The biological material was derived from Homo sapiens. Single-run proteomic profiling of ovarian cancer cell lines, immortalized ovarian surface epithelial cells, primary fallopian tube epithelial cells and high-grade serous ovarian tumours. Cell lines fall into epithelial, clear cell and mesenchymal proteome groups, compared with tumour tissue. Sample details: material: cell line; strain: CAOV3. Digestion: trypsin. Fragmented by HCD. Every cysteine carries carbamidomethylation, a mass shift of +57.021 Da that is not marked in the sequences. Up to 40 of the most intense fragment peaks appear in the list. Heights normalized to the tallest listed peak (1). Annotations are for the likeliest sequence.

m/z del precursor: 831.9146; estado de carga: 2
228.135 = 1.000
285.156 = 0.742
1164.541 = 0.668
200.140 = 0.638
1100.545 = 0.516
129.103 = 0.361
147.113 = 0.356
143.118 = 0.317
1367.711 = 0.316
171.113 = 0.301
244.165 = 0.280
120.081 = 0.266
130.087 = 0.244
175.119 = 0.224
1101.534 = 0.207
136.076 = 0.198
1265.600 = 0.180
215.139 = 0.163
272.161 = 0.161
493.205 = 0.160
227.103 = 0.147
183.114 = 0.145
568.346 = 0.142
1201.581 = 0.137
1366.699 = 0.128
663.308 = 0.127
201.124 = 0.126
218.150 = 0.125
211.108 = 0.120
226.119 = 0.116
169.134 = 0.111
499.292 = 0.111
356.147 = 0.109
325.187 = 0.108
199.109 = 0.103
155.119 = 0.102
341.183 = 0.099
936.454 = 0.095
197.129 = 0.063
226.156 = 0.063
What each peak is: b2 (228.14) | b3 (285.16) | y11 (1164.54) | a2 (200.14) | y11-CH4SO (1100.55) | y1-H2O (129.10) | y1 (147.11) | int. LG-CO (143.12) | int. LG (171.11) | y1-NH3 (130.09) | y12 (1265.60) | int. LT (215.14) | y3-NH3 (272.16) | y2-NH3 (201.12) | y2 (218.15) | b2-NH3 (211.11) | b5 (499.29) | int. TP (199.11) | y9 (936.45) | int. LT-H2O (197.13)
Candidate: NLGLTPMDQGSLM[Oxidation]AAK 0.75; alternatively NLGLTPM[Oxidation]DQGSLMAAK 0.15
These differ only in where the modification sits.
Protein's organism: Homo sapiens